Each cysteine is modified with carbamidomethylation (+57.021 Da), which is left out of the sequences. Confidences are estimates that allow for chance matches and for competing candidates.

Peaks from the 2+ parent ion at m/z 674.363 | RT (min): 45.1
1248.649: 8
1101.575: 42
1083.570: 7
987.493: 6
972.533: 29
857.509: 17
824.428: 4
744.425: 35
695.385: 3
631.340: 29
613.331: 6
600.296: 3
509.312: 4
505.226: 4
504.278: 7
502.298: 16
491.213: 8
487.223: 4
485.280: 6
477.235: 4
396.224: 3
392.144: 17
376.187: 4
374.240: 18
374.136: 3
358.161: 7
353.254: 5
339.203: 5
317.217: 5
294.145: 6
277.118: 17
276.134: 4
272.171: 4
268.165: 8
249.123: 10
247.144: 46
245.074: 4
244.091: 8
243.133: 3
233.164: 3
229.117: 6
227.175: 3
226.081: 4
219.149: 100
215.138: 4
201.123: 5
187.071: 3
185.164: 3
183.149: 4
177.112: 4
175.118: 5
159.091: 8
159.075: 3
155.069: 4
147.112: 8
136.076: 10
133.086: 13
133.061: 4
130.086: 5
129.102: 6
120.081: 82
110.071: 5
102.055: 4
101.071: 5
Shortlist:
#1 VFEDLLEQGGLK: 99%
Modified residues: none | Calculated mass: 1346.7082 Da | Explained intensity: 78% | Backbone bonds with an ion: 10 of 11 | Precursor neutral mass: 1346.711 Da | Termini: one end was not made by the enzyme
Peak labels:
1248.649: 8 "y(11)"
1101.575: 42 "y(10)"
1083.570: 7 "y(10)-18"
987.493: 6 "unassigned"
972.533: 29 "y(9)"
857.509: 17 "y(8)"
824.428: 4 "unassigned"
744.425: 35 "y(7)"
695.385: 3 "unassigned"
631.340: 29 "y(6)"
613.331: 6 "y(6)-18"
600.296: 3 "unassigned"
509.312: 4 "unassigned"
505.226: 4 "internal FEDL"
504.278: 7 "unassigned"
502.298: 16 "y(5)"
491.213: 8 "b(4)"
487.223: 4 "unassigned"
485.280: 6 "unassigned"
477.235: 4 "unassigned"
396.224: 3 "unassigned"
392.144: 17 "internal FED"
376.187: 4 "b(3)"
374.240: 18 "y(4)"
374.136: 3 "internal FED-18"
358.161: 7 "internal EDL"
353.254: 5 "unassigned"
339.203: 5 "unassigned"
317.217: 5 "y(3)"
294.145: 6 "unassigned"
277.118: 17 "internal FE"
276.134: 4 "unassigned"
272.171: 4 "unassigned"
268.165: 8 "unassigned"
249.123: 10 "internal FE-28"
247.144: 46 "b(2)"
245.074: 4 "unassigned"
244.091: 8 "unassigned"
243.133: 3 "internal LE"
233.164: 3 "unassigned"
229.117: 6 "internal DL"
227.175: 3 "internal LL"
226.081: 4 "unassigned"
219.149: 100 "a(2)"
215.138: 4 "internal LE-28"
201.123: 5 "internal DL-28"
187.071: 3 "unassigned"
185.164: 3 "unassigned"
183.149: 4 "unassigned"
177.112: 4 "unassigned"
175.118: 5 "unassigned"
159.091: 8 "unassigned"
159.075: 3 "unassigned"
155.069: 4 "unassigned"
147.112: 8 "y(1)"
136.076: 10 "unassigned"
133.086: 13 "unassigned"
133.061: 4 "unassigned"
130.086: 5 "y(1)-17"
129.102: 6 "y(1)-18"
120.081: 82 "Imm-F"
110.071: 5 "unassigned"
102.055: 4 "Imm-E"
101.071: 5 "Imm-Q"

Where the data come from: Sample organism: Arabidopsis thaliana. Experimental condition: material: anthers; time: flower stage 12-15; genotype: wild type; extract: anti-FLAG immunoprecipitation. Digest: trypsin. Tandem mass spectra were obtained on LTQ by means of HCD fragmentation.